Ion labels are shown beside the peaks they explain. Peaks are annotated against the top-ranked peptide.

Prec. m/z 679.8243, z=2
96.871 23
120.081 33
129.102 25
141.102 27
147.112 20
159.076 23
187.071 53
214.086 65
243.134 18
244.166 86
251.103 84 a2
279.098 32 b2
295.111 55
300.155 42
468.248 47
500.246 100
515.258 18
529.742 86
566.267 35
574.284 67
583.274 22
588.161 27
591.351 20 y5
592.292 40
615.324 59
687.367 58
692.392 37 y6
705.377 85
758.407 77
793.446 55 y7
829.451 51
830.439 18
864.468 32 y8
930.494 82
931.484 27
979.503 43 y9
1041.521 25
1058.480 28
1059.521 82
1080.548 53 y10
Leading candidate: DYTDATTTLTTR [confident, 99%]
Modifications: none
Bond coverage: 6 of 11
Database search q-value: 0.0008
Protein: DNA replication licensing factor MCM3 (MCM3, P24279)
Location: 213-224
Probable second peptide in the scan: DAIETAAISQDPK, 2+, precursor 679.84. Ions: 147.112 [y1]; 187.071 [b2]; 244.166 [y2]; 300.155 [b3]; 574.284 [y5]; 687.367 [y6]; 758.407 [y7]; 930.494 [y9]

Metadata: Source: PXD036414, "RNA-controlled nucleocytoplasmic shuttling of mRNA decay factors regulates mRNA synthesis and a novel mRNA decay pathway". The sample was prepared from Saccharomyces cerevisiae. The sample: treatment: anti-FLAG pull-down (bait Xrn1-FLAG); extract: SDS-PAGE in-gel tryptic digest. Protein cleavage by trypsin. Measured on Q Exactive (HCD).